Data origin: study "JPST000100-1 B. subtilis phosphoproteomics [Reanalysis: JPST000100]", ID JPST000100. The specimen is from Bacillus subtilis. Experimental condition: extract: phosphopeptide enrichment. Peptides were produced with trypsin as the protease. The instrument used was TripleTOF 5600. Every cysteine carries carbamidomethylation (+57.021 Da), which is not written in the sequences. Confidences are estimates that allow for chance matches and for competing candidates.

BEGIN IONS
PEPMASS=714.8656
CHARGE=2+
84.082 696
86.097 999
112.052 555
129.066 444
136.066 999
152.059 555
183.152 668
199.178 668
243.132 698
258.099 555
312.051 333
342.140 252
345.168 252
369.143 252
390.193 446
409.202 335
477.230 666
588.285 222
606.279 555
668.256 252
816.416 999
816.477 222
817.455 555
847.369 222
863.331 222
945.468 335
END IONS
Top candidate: LLEQEPIESEGGK (prob. 90%)
Modifications: none
Formula: C61H101N15O24
Calculated mass: 1427.7144 Da
Mass error: +1.6 ppm
Explained intensity: 41%
Cleavages seen: 5 of 12
Species: Bacillus subtilis
Residues whose order the peaks leave open: L1-Q4, P6-I7, E10-K13
Fragment matches: 84.082 [K-NH3 immonium], 86.097 [L/I immonium], 199.178 [a2], 390.193 [y4], 477.230 [y5], 606.279 [y6], 816.416 [y8], 945.468 [y9]